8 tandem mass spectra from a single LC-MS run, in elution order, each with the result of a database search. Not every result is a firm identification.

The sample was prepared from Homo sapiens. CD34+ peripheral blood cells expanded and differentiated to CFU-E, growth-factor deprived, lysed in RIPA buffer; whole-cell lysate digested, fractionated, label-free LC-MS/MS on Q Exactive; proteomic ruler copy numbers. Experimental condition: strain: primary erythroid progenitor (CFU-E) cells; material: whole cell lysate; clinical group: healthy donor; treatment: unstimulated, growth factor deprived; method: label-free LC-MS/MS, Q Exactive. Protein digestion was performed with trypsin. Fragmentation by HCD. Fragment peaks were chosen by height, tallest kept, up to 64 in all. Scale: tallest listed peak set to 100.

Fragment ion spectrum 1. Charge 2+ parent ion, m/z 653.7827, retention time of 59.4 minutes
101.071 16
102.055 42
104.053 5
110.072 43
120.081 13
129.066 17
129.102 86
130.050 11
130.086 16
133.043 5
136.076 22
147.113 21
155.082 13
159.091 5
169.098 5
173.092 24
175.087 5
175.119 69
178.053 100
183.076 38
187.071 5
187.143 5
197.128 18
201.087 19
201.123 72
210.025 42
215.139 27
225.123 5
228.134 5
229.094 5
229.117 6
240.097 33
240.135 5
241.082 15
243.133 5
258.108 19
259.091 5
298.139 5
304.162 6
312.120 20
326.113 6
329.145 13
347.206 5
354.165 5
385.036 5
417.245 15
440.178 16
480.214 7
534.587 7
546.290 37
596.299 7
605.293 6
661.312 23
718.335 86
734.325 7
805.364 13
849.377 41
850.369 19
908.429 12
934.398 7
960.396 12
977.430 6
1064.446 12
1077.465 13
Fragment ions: y6 718.335 | y1 175.119 | a1 102.055 | y7 849.377 | b2-H2O 183.076 | y4 546.290 | a2 173.092 | y5 661.312 | b3-H2O 312.120 | b2 201.087 | imm. Q 101.071 | b4-H2O 440.178 | y3 417.245 | int. AEQ 329.145 | y8-H2O^2+ 480.214 | y2 304.162 | y8 977.430 | imm. M 104.053
Peptide candidates:
- EAEQMGN(+0.98)ELER (prob. 99%)

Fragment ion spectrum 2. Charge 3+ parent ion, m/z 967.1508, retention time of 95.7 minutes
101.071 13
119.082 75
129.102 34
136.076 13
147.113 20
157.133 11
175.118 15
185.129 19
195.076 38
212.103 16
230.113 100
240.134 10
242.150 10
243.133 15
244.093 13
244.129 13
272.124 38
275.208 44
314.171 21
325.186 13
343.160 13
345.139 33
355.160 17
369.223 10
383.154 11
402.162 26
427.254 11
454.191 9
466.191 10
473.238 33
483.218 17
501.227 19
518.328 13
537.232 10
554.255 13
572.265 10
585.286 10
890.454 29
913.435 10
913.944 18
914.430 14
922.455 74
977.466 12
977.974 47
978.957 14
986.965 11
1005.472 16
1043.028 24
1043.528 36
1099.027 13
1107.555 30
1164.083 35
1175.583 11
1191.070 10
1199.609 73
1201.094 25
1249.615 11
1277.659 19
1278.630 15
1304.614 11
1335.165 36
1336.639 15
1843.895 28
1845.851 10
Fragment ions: b2 230.113 | y16^2+ 922.455 | y21^2+ 1199.609 | y17-NH3^2+ 977.974 | y2 275.208 | int. DGV 272.124 | y18^2+ isotope 1043.528 | y24^2+ 1335.165 | y20^2+ 1164.083 | y1-H2O 129.102 | b3 345.139 | a5 473.238 | y19^2+ 1107.555 | y7 890.454 | y16 1843.895 | b4 402.162 | y18^2+ 1043.028 | int. ALE 314.171 | y1 147.113 | y23^2+ 1277.659 | b5 501.227 | int. AL 185.129 | y16-NH3^2+ 913.944 | b5-H2O 483.218 | b2-H2O 212.103 | y8 1005.472 | int. LE 243.133 | int. QD 244.093 | int. PLN 325.186 | b6-H2O 554.255 | int. KD 244.129 | int. IDN 343.160 | y19-NH3^2+ 1099.027 | imm. Q 101.071 | y4 518.328 | y17-H2O^2+ 977.466 | int. ALEI 427.254 | y11 1304.614 | int. AL-CO 157.133 | y10 1175.583 | y16-H2O^2+ 913.435 | b6 572.265 | int. IQ 242.150
Peptide candidates:
- TQDGVALEIQPLNSQEGIDNEEKDKK at M+1 (prob. 90%)

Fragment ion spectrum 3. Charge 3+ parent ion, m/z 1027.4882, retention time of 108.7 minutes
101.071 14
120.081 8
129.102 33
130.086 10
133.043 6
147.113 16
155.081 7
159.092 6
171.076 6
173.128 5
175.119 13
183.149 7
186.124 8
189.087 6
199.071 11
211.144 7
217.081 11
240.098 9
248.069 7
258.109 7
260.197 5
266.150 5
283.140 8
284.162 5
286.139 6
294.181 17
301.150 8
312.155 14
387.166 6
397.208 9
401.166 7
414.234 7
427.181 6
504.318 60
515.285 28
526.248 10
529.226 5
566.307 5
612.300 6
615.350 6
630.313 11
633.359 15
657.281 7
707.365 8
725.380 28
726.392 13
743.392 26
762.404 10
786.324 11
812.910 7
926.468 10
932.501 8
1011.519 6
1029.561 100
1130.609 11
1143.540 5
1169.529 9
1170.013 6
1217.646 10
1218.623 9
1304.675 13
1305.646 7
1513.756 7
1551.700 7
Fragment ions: y9 1029.561 | y4 504.318 | y1-H2O 129.102 | b7-H2O 725.380 | y9^2+ 515.285 | b7 743.392 | y2 294.181 | y1 147.113 | y5 633.359 | imm. Q 101.071 | b3-H2O 312.155 | y12 1304.675 | b2 217.081 | b2-H2O 199.071 | b6 630.313 | y10 1130.609 | y1-NH3 130.086 | y6 762.404 | y11 1217.646 | int. PGLEE 526.248 | int. PGLE 397.208 | int. QE-H2O 240.098 | imm. F 120.081 | int. DGK 301.150 | int. GK 186.124 | y8 932.501 | int. LP-CO 183.149 | int. QE 258.109 | int. PSTDQQ 657.281 | int. SC(+57.02) 248.069 | int. PSTD 401.166 | int. IDGK 414.234 | int. PG 155.081 | int. LP 211.144 | y5-H2O 615.350 | imm. C(cam) 133.043 | b4-H2O 427.181 | b6-H2O 612.300 | int. IDG 286.139 | a2 189.087 | int. PSTDQ 529.226
Peptide candidates:
- ESIDGKLPSTDQQESC(+57.02)SSTPGLEEPLFK at M+1 (prob. 85%)

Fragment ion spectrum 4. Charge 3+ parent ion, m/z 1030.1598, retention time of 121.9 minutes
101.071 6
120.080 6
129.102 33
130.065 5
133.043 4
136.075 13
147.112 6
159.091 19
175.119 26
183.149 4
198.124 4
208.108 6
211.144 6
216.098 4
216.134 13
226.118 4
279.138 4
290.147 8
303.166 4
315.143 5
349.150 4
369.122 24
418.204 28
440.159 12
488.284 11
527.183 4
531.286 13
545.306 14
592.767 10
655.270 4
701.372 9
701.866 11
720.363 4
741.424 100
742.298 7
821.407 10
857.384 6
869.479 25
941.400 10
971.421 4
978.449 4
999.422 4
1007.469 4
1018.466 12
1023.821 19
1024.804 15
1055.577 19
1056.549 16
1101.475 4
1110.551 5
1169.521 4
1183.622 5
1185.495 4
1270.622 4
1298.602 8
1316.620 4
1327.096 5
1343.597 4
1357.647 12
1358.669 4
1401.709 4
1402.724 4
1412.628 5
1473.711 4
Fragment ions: y6 741.424 | y3 418.204 | y1 175.119 | y7 869.479 | b3-NH3 369.122 | y8 1055.577 | precursor-H2O^3+ 1023.821 | imm. W 159.091 | y4 531.286 | b4-NH3 440.159 | b9-H2O 941.400 | b11-H2O^2+ 592.767 | y2 290.147 | b12-NH3 1298.602 | b2-H2O 208.108 | a1 101.071 | b15-NH3^2+ 857.384 | int. PL 211.144 | y9 1183.622 | int. QW 315.143 | b13-NH3 1412.628 | imm. C(cam) 133.043 | b2 226.118 | b5-NH3 527.183 | int. SQ 216.098 | b19-NH3^2+ 1101.475 | int. PL-CO 183.149 | a2 198.124
Peptide candidates:
- QPC(+57.02)ASQSSLKDINWDSSQWQPLIQDR at M+1 (prob. 75%)
- QPC(+57.02)ASQSSLKDINWDSSQ(+0.98)WQPLIQDR (prob. 5%)

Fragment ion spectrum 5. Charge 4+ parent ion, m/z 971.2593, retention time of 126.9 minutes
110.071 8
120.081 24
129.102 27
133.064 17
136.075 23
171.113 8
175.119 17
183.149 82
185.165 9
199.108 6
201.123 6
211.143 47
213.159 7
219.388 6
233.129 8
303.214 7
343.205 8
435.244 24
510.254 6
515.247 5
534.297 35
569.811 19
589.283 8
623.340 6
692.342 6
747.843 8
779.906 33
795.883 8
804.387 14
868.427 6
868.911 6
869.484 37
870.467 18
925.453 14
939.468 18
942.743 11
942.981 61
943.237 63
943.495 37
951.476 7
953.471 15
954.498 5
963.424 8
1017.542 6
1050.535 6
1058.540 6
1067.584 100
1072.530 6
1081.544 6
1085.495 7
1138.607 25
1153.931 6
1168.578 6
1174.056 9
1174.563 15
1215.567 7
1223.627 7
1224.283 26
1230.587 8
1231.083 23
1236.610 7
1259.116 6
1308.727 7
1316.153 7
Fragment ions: y10 1067.584 | a2 183.149 | b2 211.143 | y8 869.484 | y10^2+ 534.297 | y1-H2O 129.102 | y36^3+ 1224.283 | y11 1138.607 | imm. F 120.081 | y8^2+ 435.244 | b24^2+ isotope 1231.083 | y11^2+ 569.811 | b18^2+ 953.471 | b15^2+ 804.387 | y37^4+ 942.743 | y6^2+ 343.205 | b15-NH3^2+ 795.883 | int. LG 171.113 | b24^2+ 1230.587 | imm. H 110.071 | y13 1308.727 | y2 303.214 | int. SL 201.123 | b20^2+ 1058.540 | b6 623.340 | int. PT 199.108 | b5 510.254
Peptide candidates:
- LPPDSLGSFQQQHTALQGPLASADLGLAPTPSPGLDRK at M+1 (prob. 65%)
- LPPDSLGSFQQQHTALQ(+0.98)GPLASADLGLAPTPSPGLDRK (prob. 15%)
The 1 Da shift has two readings: isotope or deamidation.

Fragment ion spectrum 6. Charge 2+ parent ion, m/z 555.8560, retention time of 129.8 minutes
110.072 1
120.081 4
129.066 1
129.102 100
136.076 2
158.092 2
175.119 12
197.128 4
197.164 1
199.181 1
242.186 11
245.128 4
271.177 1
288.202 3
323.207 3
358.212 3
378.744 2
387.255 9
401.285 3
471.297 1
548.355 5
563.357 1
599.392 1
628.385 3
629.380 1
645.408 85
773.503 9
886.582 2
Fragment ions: y5 645.408 | y1 175.119 | int. IK 242.186 | y6 773.503 | y6^2+ 387.255 | y4 548.355 | int. PF 245.128 | a2 197.128 | imm. F 120.081 | y5^2+ 323.207 | int. PFI 358.212 | y5-NH3 628.385 | y2 288.202 | y3 401.285 | y6-NH3^2+ 378.744 | y7 886.582 | y1-NH3 158.092 | y2-NH3 271.177 | int. PFIL 471.297 | b5 563.357
Peptide candidates:
- (-17.03)-QIIKPFILR (prob. 99%)

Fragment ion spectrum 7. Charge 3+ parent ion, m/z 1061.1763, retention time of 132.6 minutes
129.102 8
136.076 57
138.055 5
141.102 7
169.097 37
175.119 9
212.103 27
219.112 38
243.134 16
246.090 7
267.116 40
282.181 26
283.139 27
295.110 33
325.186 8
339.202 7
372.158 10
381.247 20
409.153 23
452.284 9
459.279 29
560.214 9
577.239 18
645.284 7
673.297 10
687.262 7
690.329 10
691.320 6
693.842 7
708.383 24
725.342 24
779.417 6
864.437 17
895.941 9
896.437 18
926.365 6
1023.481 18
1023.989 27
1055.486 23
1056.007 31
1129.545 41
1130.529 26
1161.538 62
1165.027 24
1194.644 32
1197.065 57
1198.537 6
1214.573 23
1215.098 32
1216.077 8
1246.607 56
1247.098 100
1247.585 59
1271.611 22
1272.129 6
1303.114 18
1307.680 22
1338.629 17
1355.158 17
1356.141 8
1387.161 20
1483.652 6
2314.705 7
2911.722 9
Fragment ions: y23^2+ isotope 1247.098 | y21^2+ 1161.538 | imm. Y 136.076 | y22^2+ 1197.065 | y23^2+ 1246.607 | b11 1129.545 | a2 267.116 | b2 295.110 | y3 459.279 | int. NPA 283.139 | int. PAI 282.181 | y13^2+ 725.342 | b3 409.153 | y19^2+ 1055.486 | int. PAIV 381.247 | y26^2+ 1387.161 | b5 577.239 | y16^2+ isotope 896.437 | y24^2+ 1303.114 | b6-NH3 673.297 | b6 690.329 | y1 175.119 | b5-NH3 560.214 | int. PAIVA 452.284 | y16^2+ 895.941 | int. PDGFDI 645.284
Peptide candidates:
- YMNPAIVAPDGFDIIDM(+15.99)TAGGQINSDQRR (prob. 90%)

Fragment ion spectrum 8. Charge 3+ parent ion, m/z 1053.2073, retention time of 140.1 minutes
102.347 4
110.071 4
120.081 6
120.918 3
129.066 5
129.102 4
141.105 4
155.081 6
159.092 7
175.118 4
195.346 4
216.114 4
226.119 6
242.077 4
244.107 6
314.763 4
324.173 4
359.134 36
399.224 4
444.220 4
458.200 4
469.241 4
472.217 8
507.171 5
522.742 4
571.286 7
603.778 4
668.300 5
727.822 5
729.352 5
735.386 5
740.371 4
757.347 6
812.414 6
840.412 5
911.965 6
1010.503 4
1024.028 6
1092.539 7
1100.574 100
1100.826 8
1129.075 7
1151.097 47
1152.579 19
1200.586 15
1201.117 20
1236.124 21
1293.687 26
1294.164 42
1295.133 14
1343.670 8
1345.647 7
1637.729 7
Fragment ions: y20^2+ 1100.574 | y21^2+ 1151.097 | b3 359.134 | b4 472.217 | imm. W 159.092 | b5 571.286 | int. PG 155.081 | b2 244.107 | b7 757.347 | int. PQ 226.119 | a7 729.352 | b6-H2O 668.300 | int. LVDA 399.224 | a2 216.114 | y1 175.118 | a4 444.220
Peptide candidates:
- GWDLVDAVTPGPQPTLEQLEEGGPRPLER at M+1 (prob. 90%)